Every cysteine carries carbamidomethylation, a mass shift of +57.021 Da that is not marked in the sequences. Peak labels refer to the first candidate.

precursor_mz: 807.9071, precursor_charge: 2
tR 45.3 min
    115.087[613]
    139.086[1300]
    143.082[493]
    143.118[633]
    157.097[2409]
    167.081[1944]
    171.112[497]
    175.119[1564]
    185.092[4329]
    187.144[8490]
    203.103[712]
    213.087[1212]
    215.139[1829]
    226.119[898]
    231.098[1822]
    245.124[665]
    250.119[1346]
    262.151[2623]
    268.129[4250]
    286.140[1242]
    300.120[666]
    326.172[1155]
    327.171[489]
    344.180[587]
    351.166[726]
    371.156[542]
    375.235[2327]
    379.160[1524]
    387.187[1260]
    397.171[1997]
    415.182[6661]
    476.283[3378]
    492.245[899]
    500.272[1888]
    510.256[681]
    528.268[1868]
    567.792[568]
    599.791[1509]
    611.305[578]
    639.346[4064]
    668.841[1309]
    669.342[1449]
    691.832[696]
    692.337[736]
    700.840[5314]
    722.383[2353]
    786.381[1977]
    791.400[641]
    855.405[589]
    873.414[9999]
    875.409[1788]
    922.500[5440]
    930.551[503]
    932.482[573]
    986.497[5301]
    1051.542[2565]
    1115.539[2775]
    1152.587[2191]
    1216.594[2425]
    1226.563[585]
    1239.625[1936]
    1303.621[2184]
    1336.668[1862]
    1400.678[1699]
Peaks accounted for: internal-PS-CO at 157.10, internal-PS-H2O at 167.08, y1 at 175.12, internal-PS at 185.09, a2 at 187.14, internal-TE-CO at 203.10, internal-TE-H2O at 213.09, b2 at 215.14, internal-TE at 231.10, y2-NH3 at 245.12, y2 at 262.15, internal-PST-H2O at 268.13, internal-PST at 286.14, internal-TEI-H2O at 326.17, internal-TEI at 344.18, y3 at 375.24, internal-PSTE at 415.18, y4 at 476.28, b5 at 500.27, internal-PSTEI at 528.27, y10-H2O^2+ at 599.79, b6-H2O at 611.31, y5 at 639.35, y12-CH4SO^2+ at 668.84, y12-CH4SO^2+ isotope at 669.34, y12-H2O^2+ at 691.83, y12-H2O^2+ isotope at 692.34, y12^2+ at 700.84, y6-CH4SO at 722.38, y6 at 786.38, y7-H2O at 855.41, y7 at 873.41, y8-CH4SO at 922.50, y8 at 986.50, y9-CH4SO at 1051.54, y9 at 1115.54, y10-CH4SO at 1152.59, y10 at 1216.59, y11-CH4SO at 1239.63, y11 at 1303.62, y12-CH4SO at 1336.67, y12 at 1400.68
Candidate: TLPSTEISM(ox)YTLSR (prob. 99%)
Formula: C69H115N17O25S; Source protein: Voltage-dependent calcium channel gamma-2 subunit (CACNG2, Q9Y698)

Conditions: The sample was prepared from Homo sapiens. MS2 fragmentation method: HCD.